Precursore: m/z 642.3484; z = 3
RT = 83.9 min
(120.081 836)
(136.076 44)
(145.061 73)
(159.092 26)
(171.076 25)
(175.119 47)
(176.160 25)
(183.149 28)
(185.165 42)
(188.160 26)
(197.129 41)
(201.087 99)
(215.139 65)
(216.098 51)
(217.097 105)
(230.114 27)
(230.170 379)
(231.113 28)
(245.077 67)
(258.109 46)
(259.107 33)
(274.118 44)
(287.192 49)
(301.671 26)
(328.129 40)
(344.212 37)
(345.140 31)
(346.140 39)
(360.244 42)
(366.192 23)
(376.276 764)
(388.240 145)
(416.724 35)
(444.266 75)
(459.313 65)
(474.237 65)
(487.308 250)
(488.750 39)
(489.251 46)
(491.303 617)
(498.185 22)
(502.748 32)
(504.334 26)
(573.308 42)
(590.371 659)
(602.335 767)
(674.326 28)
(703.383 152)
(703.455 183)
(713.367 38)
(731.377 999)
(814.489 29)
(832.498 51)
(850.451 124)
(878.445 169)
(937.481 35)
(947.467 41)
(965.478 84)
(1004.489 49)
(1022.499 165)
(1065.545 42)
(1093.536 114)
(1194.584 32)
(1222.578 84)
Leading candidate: [TMT6plex]-GTVDEFSGAEIVDK[TMT6plex]
Assignment confidence: confident
Lower-ranked matches: none found
Mods: a TMT 6/10/11-plex tag on the N-terminus and a TMT 6/10/11-plex tag on K14 | Monoisotopic mass: 1924.0195 Da | Explained intensity: 86% | Backbone bonds with an ion: 13 of 13 | Protein: Xaa-Pro aminopeptidase 2 (XPNPEP2, O43895) | Organism: Homo sapiens | Order not fixed by the main ion series: none
Peak annotations:
immonium F 120.08
int(SG) 145.06
int(AE) 201.09
int(SGA) 216.10
cleaved tag 230.17
int(DE) 245.08
int(GAE) 258.11
b1 287.19
int(SGAE) 345.14
a2 360.24
y1 376.28
b2 388.24
a3 459.31
b3 487.31
y2 491.30
y3 590.37
b4 602.34
a5 703.38
y4 703.46
b5-H2O 713.37
b5 731.38
y5-H2O 814.49
y5 832.50
a6 850.45
b6 878.45
a7 937.48
b7-H2O 947.47
b7 965.48
b8-H2O 1004.49
b8 1022.50
a9 1065.55
b9 1093.54
a10 1194.58
b10 1222.58

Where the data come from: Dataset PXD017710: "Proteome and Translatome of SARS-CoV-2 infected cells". Derived from Homo sapiens. Experimental condition: run type: fraction series; material: cells; fraction: 2. Peptides were generated by digestion with trypsin. MS2 spectra: HCD, acquired on Q Exactive HF.